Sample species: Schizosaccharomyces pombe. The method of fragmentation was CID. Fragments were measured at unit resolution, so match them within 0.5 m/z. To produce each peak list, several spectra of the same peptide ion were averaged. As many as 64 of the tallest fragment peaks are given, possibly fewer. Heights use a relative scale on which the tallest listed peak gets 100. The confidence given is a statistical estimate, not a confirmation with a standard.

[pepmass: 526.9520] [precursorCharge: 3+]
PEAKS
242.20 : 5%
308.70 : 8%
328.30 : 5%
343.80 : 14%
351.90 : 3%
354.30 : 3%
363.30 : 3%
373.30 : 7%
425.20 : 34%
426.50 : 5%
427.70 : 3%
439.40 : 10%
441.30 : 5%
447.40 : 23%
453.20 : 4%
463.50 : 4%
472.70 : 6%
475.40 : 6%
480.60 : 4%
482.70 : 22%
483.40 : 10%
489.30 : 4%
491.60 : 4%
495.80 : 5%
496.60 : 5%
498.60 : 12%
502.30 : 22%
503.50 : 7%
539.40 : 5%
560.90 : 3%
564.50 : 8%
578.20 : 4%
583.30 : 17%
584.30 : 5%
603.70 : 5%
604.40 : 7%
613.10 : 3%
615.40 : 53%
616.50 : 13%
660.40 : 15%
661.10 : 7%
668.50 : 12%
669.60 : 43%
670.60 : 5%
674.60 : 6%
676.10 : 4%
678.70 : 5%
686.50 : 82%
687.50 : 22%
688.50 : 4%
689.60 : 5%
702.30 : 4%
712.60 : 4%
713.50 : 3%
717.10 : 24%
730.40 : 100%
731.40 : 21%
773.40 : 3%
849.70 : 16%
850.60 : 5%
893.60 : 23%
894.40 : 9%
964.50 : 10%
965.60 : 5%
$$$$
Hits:
#1 IQPDEFYAIELLK 99%
PTMs: none
Theoretical neutral mass: 1577.8341 Da
Species: Schizosaccharomyces pombe
Matched peaks:
730.40 → b6+
686.50 → y6+
615.40 → y5+
669.60 → y11++
425.20 → y7++
717.10 → b12++
447.40 → b7++
893.60 → b7+
502.30 → y4+
687.50 → y6+ M+1
482.70 → b8++
731.40 → b6+ M+1
583.30 → b5+
849.70 → y7+
660.40 → b11++ or y11-H2O++
343.80 → y6++
616.50 → y5+ M+1
668.50 → y6-H2O+
964.50 → b8+
894.40 → b7+ M+1
373.30 → y3+
584.30 → b5+ M+1
539.40 → b9++
965.60 → b8+ M+1
850.60 → y7+ M+1